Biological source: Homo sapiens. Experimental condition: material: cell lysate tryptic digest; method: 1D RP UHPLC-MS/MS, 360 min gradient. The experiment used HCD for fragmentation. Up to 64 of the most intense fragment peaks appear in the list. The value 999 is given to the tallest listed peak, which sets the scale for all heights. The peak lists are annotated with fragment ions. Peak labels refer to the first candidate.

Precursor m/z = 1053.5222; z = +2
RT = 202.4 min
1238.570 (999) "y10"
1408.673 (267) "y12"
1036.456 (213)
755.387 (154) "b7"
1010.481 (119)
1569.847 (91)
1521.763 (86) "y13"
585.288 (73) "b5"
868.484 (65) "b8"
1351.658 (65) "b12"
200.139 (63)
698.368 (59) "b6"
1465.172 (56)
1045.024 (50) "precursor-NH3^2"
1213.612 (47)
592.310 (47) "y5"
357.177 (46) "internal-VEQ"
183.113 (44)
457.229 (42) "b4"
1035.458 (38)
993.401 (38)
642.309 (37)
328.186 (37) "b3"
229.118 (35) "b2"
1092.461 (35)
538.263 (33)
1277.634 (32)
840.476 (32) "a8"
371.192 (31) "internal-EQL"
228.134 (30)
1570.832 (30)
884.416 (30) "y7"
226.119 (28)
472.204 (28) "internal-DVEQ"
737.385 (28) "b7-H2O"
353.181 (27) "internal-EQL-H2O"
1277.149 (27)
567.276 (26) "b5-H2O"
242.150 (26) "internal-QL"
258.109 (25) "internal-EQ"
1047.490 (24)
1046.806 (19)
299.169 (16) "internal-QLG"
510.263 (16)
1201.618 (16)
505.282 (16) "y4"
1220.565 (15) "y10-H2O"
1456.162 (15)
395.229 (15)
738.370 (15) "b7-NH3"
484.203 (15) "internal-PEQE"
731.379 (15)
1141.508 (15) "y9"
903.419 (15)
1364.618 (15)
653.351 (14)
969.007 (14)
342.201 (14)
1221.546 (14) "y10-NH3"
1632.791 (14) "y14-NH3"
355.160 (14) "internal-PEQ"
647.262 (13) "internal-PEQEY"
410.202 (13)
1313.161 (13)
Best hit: LDVEQLGIPEQEYSC[+57.0215]VVK
Match probability: 0.99
Modified residues: carbamidomethylation on C15; Elemental formula: C92H148N22O32S; Calculated mass: 2105.0351 Da; Precursor mass error: -2.5 ppm; Backbone bonds with an ion: 12 of 17; Protein match: Proliferating cell nuclear antigen (PCNA, P12004); Protein positions: 121-138; Species: Homo sapiens